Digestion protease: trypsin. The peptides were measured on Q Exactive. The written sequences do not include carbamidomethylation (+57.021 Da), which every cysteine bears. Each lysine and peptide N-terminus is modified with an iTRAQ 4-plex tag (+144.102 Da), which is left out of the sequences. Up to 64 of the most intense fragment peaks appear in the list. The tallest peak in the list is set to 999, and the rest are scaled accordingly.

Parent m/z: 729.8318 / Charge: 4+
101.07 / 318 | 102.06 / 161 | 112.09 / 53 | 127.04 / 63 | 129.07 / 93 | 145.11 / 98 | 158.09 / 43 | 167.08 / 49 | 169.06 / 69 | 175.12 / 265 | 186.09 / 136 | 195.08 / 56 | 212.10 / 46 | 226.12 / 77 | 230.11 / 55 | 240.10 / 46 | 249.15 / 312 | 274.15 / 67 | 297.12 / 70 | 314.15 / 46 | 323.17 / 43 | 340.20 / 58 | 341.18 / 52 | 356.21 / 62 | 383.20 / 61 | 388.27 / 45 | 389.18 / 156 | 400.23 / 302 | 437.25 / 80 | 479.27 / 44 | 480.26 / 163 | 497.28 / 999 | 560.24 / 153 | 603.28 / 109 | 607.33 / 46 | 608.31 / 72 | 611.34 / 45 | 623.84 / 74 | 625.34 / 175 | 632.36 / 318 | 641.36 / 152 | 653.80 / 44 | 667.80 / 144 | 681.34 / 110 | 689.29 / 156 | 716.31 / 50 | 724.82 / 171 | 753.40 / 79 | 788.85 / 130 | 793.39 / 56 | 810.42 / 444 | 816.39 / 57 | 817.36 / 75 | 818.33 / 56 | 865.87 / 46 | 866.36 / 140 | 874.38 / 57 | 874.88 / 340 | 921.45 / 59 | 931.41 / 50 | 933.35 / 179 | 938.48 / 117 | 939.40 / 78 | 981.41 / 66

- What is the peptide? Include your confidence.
  EDGNEEDKENQGDETQGQQPPQR 99%

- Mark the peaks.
  101.07 (Q immonium), 102.06 (E immonium), 112.09 (R-NH3 immonium), 145.11 (intact tag), 158.09 (y1-NH3), 175.12 (y1), 186.09 (int QG), 212.10 (int TQ-H2O), 226.12 (int QP), 230.11 (int TQ), 249.15 (y4++), 274.15 (b1), 314.15 (int QGQ), 323.17 (int QPP), 383.20 (y3-NH3), 389.18 (b2), 400.23 (y3), 479.27 (y4-H2O), 480.26 (y4-NH3), 497.28 (y4), 560.24 (b4), 603.28 (b8++), 608.31 (y5-NH3), 625.34 (y5), 667.80 (b9++), 689.29 (b5), 716.31 (b10-NH3++), 724.82 (b10++), 753.40 (y6), 788.85 (b11++), 793.39 (y7-NH3), 810.42 (y7), 817.36 (b12++), 818.33 (b6), 865.87 (b13-H2O++), 866.36 (b13-NH3++), 874.88 (b13++), 921.45 (y8-NH3), 933.35 (b7), 938.48 (y8), 939.40 (b14++), 981.41 (b15-NH3++)

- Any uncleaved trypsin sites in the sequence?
  1 missed, following K8.

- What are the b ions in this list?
  b1, b2, b4, b5, b6, b7, b8, b9, b10, b11, b12, b13 and b14.

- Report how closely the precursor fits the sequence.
  From the calculated m/z, 729.8325, an error of -1.0 ppm follows.

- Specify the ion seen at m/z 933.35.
  m/z: 933.35 | Ion: b7 | Description: the first 7 residues (EDGNEED), charge 1+